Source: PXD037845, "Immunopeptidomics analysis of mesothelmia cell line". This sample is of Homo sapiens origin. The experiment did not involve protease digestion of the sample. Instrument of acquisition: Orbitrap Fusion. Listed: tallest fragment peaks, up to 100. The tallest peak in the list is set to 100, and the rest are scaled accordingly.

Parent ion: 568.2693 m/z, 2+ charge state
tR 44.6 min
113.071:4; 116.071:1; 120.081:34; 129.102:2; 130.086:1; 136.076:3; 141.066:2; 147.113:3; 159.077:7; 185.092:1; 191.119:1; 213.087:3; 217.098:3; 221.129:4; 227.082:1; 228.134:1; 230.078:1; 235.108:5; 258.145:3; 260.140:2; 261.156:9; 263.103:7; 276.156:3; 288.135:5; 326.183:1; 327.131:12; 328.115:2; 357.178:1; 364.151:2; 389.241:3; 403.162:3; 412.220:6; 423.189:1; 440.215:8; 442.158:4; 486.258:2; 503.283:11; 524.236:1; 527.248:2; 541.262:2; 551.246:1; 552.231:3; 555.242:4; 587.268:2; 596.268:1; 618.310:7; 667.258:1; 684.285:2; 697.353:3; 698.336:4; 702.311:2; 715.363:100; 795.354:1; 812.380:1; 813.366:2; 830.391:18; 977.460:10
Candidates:
1) GTFDPDNLEK [99%]
Modifications: none
Calculated monoisotopic mass: 1134.5193 Da
Precursor error: +4.2 ppm
Cleavages seen: 8 of 9
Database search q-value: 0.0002
Organism: Homo sapiens
Neutral mass: 1134.524 Da
Peak annotations: 120.081: imm F | 129.102: y(1)-H2O | 130.086: y(1)-NH3 | 141.066: b(2)-H2O | 147.113: y(1) | 159.077: b(2) | 185.092: int. DP-CO | 213.087: int. DP | 228.134: int. NL | 230.078: int. DN | 235.108: int. FD-CO | 258.145: y(2)-H2O | 263.103: int. FD | 276.156: y(2) | 288.135: b(3)-H2O | 327.131: int. PDN | 328.115: int. DPD | 357.178: int. NLE | 364.151: int. TFD | 389.241: y(3) | 403.162: b(4)-H2O | 440.215: int. PDNL | 442.158: int. DPDN | 486.258: y(4)-NH3 | 503.283: y(4) | 618.310: y(5) | 697.353: y(6)-H2O | 698.336: y(6)-NH3 | 715.363: y(6) | 812.380: y(7)-H2O | 813.366: y(7)-NH3 | 830.391: y(7) | 977.460: y(8)